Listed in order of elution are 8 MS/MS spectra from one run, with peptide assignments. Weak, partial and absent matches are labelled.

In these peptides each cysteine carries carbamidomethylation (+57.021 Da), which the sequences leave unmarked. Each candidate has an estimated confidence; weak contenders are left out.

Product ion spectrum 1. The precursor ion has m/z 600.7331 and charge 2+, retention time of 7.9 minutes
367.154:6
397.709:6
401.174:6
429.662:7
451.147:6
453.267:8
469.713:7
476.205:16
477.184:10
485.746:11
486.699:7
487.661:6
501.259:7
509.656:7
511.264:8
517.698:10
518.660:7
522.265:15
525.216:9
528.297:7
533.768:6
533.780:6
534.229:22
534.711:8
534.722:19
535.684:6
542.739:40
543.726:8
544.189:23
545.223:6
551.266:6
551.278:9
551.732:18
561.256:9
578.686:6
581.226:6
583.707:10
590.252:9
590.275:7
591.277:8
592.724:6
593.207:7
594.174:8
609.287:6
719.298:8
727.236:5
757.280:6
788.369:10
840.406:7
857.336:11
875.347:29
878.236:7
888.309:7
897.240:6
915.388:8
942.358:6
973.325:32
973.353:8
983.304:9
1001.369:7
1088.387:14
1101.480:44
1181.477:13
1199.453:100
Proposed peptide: LNS(ph)SENGEDR
Certainty: 0.55
Alternative assignments: LNSS(ph)ENGEDR - 0.45
Interpreted peaks, assuming the first: 476.21 (y4), 590.25 (y5), 719.30 (y6), 973.33 (y8), 544.19 (y9^2), 401.17 (y3-H2O), 875.35 (y8-H3PO4), 535.68 (y9-NH3^2), 594.17 (b5-NH3), 551.73 (parent-H3PO4^2)

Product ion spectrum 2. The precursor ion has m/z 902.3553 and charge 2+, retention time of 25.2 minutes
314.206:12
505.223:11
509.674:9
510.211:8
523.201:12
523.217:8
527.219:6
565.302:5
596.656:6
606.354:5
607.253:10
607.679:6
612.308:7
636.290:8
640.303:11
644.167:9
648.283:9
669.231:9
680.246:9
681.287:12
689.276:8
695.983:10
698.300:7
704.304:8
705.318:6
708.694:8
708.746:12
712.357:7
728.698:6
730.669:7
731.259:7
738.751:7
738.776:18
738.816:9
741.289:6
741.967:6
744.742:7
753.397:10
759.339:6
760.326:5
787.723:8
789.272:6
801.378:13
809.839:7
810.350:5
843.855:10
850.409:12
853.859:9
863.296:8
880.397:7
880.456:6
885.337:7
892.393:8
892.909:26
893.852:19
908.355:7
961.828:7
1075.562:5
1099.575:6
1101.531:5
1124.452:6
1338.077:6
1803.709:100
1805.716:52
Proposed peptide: LLSAS(ph)EEDENMGGEDK
Certainty: 0.80
Alternative assignments: LLS(ph)ASEEDENMGGEDK - 0.05
Interpreted peaks, assuming the first: 505.22 (y5), 789.27 (y14^2), 314.21 (b3), 681.29 (b6), 712.36 (b7-H3PO4), 893.85 (parent-NH3^2), 1803.71 (parent)

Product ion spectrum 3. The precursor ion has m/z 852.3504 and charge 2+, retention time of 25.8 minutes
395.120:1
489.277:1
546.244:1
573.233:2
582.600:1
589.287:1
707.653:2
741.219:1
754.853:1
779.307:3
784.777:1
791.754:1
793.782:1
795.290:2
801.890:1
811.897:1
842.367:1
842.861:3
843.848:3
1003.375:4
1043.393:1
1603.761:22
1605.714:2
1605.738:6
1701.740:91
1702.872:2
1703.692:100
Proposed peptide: (pyro)-QQEGFKPNY(ph)MENR
Certainty: 0.60
Alternative assignments: something unlisted - 0.40
Interpreted peaks: 1003.38 (y7), 573.23 (b5), 843.85 (parent-NH3^2), 1703.69 (parent)

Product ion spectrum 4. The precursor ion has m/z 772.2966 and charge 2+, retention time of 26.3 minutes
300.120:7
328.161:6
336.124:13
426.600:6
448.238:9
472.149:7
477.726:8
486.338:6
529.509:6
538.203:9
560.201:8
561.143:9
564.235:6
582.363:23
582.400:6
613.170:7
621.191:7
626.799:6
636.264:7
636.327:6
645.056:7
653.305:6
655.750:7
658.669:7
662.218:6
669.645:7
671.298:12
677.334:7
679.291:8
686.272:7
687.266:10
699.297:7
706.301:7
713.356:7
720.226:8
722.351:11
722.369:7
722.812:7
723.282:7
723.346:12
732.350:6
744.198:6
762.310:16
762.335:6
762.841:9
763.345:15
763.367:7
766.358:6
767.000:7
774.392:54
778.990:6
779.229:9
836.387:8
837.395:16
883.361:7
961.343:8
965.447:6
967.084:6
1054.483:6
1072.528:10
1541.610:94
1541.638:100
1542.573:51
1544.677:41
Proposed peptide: DGYY(ph)EAEFGQER
Certainty: 0.90
Mods: phosphorylation on Y4 | Calculated mass: 1542.5664 Da
Interpreted peaks: 636.33 (y5), 836.39 (y7), 965.45 (y8), 686.27 (y10^2), 336.12 (b3), 779.23 (b6), 561.14 (b4-H2O)

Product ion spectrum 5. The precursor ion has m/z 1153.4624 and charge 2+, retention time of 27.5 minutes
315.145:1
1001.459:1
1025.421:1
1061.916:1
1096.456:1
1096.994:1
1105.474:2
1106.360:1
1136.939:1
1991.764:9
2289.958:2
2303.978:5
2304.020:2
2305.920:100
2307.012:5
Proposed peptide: WQPDTEEEY(ph)EDSSGNVVNK
Certainty: 0.20
Alternative assignments: WQPDTEEEYEDSS(ph)GNVVNK - 0.20; WQPDTEEEYEDS(ph)SGNVVNK - 0.15; something unlisted - 0.45
Interpreted peaks, assuming the first: 1991.76 (y17), 315.15 (b2), 2305.92 (parent)

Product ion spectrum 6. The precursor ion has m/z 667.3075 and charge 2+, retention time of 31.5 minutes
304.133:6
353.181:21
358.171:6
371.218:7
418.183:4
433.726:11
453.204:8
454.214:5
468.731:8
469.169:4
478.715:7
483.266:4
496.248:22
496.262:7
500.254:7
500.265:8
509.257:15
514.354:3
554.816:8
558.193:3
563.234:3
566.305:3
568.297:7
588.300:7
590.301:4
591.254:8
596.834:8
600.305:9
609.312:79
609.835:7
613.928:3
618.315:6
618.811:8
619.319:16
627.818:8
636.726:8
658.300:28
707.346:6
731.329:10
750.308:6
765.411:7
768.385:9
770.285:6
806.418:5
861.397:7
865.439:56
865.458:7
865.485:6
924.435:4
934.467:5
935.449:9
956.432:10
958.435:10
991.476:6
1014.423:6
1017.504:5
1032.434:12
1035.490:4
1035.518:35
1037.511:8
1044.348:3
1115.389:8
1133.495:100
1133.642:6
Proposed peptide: SITS(ph)PTTLYDR
Certainty: 0.99
Mods: phosphorylation on S4 | Calculated mass: 1332.5963 Da
Interpreted peaks: 453.20 (y3), 768.39 (y6), 865.44 (y7), 1032.43 (y8), 1133.50 (y9), 469.17 (b4), 934.47 (y8-H3PO4), 1014.42 (y8-H2O), 1035.52 (y9-H3PO4), 750.31 (b7-H2O), 618.32 (parent-H3PO4^2), 658.30 (parent-H2O^2), 618.81 (parent-H3PO4^2 isotope)

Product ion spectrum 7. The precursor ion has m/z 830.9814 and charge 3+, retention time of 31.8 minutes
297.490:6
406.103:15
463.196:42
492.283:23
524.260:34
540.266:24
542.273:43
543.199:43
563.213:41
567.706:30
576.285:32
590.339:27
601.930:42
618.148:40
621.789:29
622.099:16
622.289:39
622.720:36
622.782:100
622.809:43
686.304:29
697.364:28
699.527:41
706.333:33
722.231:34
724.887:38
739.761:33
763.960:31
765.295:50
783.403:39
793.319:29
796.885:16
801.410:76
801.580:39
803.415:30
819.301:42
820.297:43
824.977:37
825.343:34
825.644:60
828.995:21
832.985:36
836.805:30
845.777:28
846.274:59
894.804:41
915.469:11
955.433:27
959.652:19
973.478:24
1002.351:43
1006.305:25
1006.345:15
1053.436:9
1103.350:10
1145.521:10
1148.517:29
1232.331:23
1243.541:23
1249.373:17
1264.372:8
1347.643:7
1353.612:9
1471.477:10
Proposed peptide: QHYLS(ph)S(ph)EDEPDDNPDVLDSR
Certainty: 0.75
Alternative assignments: QHY(ph)LS(ph)SEDEPDDNPDVLDSR - 0.10; QHY(ph)LSS(ph)EDEPDDNPDVLDSR - 0.05
Interpreted peaks, assuming the first: 801.41 (y7), 915.47 (y8), 1145.52 (y10), 621.79 (y11^2), 686.30 (y12^2), 542.27 (b4), 1249.37 (b9), 845.78 (b13^2), 783.40 (y7-H2O), 1353.61 (y12-H2O), 524.26 (b4-H2O), 1232.33 (b9-NH3), 722.23 (b11-H2O^2), 739.76 (b12-H3PO4^2), 824.98 (parent-H2O^3), 540.27 (PDVLD internal), 622.29 (y11^2 isotope)

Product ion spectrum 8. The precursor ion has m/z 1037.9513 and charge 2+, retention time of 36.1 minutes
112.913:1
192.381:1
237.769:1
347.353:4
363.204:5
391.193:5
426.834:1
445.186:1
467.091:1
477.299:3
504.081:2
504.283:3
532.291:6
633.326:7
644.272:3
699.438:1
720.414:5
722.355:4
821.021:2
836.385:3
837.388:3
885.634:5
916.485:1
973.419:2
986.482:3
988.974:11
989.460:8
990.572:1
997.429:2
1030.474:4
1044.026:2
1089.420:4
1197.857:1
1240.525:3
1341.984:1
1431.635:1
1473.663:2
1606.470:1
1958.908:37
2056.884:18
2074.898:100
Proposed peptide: GSVFLESDSS(ph)PPSSSDAGLR
Certainty: 0.55
Alternative assignments: GSVFLESDS(ph)SPPSSSDAGLR - 0.30; something unlisted - 0.15
Interpreted peaks, assuming the first: 986.48 (y10), 1240.53 (y12), 504.28 (b5), 633.33 (b6), 1089.42 (b10), 1473.66 (y15-H3PO4), 988.97 (parent-H3PO4^2), 2074.90 (parent)

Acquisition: The sample was obtained from Homo sapiens. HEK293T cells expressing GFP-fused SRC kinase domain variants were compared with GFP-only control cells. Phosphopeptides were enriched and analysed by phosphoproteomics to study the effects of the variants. Sample conditions: strain: HEK293T; material: cell lysate; extract: TiO2 phosphopeptide enrichment. The protease used was trypsin.